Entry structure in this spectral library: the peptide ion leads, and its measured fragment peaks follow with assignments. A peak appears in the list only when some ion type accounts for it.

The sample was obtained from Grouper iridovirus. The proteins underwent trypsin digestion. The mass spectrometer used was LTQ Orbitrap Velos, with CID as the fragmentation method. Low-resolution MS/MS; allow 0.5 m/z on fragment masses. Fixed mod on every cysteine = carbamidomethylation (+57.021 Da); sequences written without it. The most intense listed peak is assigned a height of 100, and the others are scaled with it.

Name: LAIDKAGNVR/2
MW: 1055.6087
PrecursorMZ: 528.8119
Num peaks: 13
185.06 19 b2
322.86 20 y6++
380.26 25 y7++
436.98 86 y8++
445.30 42 y4
472.54 53 y9++
516.38 100 y5
517.32 41 y5 isotope
519.67 71 precursor-H2O++
612.48 16 b6
644.45 35 y6
645.52 16 y6 isotope
759.54 47 y7
Estimated confidence: 99%